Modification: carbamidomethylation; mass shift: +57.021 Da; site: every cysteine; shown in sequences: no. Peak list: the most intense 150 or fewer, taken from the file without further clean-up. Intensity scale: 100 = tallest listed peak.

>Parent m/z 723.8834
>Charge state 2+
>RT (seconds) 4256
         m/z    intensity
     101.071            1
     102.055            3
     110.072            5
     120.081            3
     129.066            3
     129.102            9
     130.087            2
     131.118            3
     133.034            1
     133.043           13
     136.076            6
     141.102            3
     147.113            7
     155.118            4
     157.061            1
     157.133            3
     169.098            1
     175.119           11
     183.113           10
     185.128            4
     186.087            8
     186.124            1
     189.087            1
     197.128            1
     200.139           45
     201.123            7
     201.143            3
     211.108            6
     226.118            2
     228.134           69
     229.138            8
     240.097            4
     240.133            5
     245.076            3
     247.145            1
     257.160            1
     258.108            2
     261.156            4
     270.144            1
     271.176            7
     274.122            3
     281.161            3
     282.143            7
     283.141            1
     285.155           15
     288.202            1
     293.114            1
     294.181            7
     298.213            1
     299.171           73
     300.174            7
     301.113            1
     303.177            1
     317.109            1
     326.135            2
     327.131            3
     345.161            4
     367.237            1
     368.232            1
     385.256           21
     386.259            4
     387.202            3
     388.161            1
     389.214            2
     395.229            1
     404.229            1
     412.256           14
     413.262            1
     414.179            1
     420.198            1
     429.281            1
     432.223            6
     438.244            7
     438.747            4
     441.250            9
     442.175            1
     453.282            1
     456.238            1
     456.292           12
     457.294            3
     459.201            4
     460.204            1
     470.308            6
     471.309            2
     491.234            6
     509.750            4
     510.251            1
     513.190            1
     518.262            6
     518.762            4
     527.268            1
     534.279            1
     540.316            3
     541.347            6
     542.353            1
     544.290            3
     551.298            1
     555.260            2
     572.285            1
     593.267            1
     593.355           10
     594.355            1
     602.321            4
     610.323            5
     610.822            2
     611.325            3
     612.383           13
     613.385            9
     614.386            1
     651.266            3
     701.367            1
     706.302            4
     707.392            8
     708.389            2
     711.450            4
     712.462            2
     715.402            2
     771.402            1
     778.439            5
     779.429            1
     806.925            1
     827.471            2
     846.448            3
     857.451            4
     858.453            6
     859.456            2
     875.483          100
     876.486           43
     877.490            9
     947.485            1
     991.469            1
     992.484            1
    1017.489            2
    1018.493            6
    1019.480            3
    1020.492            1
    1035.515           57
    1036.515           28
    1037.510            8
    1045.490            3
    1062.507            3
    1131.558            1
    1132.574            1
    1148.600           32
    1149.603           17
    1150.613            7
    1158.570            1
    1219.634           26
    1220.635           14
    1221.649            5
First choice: NLALCPANHAPLR 99%
Modified residues: only the fixed ones | Chemical formula: C62H103N21O17S | Error: -2.7 ppm | Bonds covered: 11 of 12 | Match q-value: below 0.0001 | Taxon: Mus musculus | Precursor neutral mass: 1445.752 Da | Residues whose order the peaks leave open: N1-L2
Ion assignments:
  110.07 imm. H
  133.04 imm. C(cam)
  141.10 internal PA-CO
  157.13 internal LA-CO
  169.10 internal PA
  175.12 y1
  185.13 internal LA
  186.09 internal AN
  200.14 a2
  201.14 a2 isotope
  211.11 b2-NH3
  228.13 b2
  229.14 b2 isotope
  271.18 a3
  274.12 internal LC
  281.16 b3-H2O
  282.14 b3-NH3
  283.14 internal PAN
  288.20 y2
  298.21 internal LAL
  299.17 b3
  300.17 b3 isotope
  345.16 internal ALC
  368.23 y3-NH3
  385.26 y3
  386.26 y3 isotope
  395.23 b4-NH3
  412.26 b4
  413.26 b4 isotope
  420.20 internal PANH
  438.24 y8++
  438.75 y8++ isotope
  456.29 y4
  457.29 y4 isotope
  491.23 internal PANHA
  509.75 y9-NH3++
  510.25 y9-NH3++ isotope
  518.26 y9++
  518.76 y9++ isotope
  544.29 a5
  555.26 b5-NH3
  572.29 b5
  593.36 y5
  594.36 y5 isotope
  610.32 y11++
  610.82 y11++ isotope
  707.39 y6
  708.39 y6 isotope
  778.44 y7
  858.45 y8-NH3
  859.46 y8-NH3 isotope
  875.48 y8
  876.49 y8 isotope
  877.49 y8 2nd isotope
  991.47 b9
  1018.49 y9-NH3
  1035.52 y9
  1036.52 y9 isotope
  1037.51 y9 2nd isotope
  1045.49 b10-NH3
  1062.51 b10
  1148.60 y10
  1149.60 y10 isotope
  1150.61 y10 2nd isotope
  1219.63 y11
  1220.64 y11 isotope
  1221.65 y11 2nd isotope

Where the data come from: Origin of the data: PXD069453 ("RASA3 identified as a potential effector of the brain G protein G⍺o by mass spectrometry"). The sample originates from Mus musculus. Sample conditions: material: whole brain lysate immunoprecipitate; treatment: control IgG IP; extract: gel plug in-gel tryptic digest. Peptides were generated by digestion with trypsin. Analysis was carried out on Q Exactive Plus.